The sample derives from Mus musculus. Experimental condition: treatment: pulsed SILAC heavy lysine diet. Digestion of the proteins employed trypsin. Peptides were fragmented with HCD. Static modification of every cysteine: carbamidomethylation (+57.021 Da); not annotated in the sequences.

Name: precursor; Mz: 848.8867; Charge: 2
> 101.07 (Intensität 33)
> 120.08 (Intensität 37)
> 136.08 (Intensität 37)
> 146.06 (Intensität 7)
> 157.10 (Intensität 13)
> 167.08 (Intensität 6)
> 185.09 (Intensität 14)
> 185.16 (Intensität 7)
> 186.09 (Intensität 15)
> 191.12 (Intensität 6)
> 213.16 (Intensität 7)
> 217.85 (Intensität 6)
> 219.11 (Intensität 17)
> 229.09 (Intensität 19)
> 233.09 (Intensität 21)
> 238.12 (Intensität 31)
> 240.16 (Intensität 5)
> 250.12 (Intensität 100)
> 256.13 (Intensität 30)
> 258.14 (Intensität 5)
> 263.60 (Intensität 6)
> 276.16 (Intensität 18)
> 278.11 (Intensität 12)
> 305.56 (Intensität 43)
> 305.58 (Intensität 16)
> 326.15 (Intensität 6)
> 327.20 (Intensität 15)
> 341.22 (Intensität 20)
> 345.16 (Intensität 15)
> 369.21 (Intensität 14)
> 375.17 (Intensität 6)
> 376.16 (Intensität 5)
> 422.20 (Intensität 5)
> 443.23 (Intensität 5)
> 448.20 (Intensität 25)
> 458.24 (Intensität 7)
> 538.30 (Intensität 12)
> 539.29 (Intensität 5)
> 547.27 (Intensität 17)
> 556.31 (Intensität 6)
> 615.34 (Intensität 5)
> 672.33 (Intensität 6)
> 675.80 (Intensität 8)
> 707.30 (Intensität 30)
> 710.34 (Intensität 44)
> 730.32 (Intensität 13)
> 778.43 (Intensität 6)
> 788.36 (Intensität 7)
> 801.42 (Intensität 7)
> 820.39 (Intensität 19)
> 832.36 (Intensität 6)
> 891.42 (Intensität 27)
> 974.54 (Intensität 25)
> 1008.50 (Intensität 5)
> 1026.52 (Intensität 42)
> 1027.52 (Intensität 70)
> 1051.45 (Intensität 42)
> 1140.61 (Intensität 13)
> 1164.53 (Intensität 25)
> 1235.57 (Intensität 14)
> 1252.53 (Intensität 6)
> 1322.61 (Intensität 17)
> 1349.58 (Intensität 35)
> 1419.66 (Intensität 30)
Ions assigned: y2+ +EK 276.16; y4+ +GD 448.20; y5+ +V 547.27; y6+ +C 707.30; y7+ +L 820.39; y8+ +A 891.42; y9+ +C 1051.45; y10+ +L 1164.53; y11+ +A 1235.57; y12+ +S 1322.61; y13+ +P 1419.66; y13++ 710.34; b2+ +NY 278.11; b3+ +P 375.17; y2-H2O+ 258.14; a2+ 250.12; PSA-H2O internal 238.12; PSA internal 256.13; ALC internal 345.16; PSAL internal 369.21; LCAL internal 458.24; Imm-Y 136.08
Assignment: NYPSALCALCVGDEK [almost certain]
Mass error: -0.5 ppm
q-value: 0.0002
Precursor neutral mass: 1695.759 Da
Order not shown by the fragments: N1-Y2, G12-D13, E14-K15